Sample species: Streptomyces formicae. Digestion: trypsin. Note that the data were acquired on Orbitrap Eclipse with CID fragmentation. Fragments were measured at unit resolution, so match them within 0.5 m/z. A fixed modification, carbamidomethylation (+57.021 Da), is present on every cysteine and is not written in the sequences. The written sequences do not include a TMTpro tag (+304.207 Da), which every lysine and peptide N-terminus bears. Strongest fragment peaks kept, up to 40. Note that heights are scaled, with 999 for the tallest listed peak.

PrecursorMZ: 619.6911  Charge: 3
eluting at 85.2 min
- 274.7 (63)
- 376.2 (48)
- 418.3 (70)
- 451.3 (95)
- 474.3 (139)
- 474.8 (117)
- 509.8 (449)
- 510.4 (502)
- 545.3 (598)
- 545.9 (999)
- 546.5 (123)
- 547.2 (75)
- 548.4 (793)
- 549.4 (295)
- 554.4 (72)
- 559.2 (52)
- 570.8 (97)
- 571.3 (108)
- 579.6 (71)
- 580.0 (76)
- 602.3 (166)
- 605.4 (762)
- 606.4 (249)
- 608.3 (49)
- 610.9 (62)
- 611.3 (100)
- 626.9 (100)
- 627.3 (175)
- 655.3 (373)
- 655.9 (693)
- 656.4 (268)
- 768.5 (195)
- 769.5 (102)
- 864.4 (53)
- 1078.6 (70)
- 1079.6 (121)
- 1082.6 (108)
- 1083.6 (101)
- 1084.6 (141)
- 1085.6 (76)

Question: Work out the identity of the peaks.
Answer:
| m/z | ion |
|---|---|
| 274.7 | y2++ |
| 418.3 | b1 |
| 451.3 | y1 |
| 474.3 | b5++ |
| 509.8 | b6++ |
| 545.3 | b7++ |
| 548.4 | y2 |
| 549.4 | y2 isotope |
| 605.4 | y3 |
| 606.4 | y3 isotope |
| 627.3 | b8++ |
| 655.3 | b9++ |
| 768.5 | y4 |
| 769.5 | y4 isotope |

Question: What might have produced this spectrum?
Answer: LPVWM[Oxidation]AAYGPK (firm, 99%)

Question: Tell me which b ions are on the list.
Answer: b1, b5, b6, b7, b8 and b9.

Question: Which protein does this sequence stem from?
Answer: N5,N10-methylenetetrahydromethanopterin reductase-related protein (KY5_6757, A0A291QK15), residues 146 to 156; the same sequence is also encoded elsewhere (other genes: 1).

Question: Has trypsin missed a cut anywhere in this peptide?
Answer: None were missed.

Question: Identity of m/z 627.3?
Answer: Peak at m/z 627.3, assigned b8++: the first 8 residues (LPVWMAAY), charge 2+.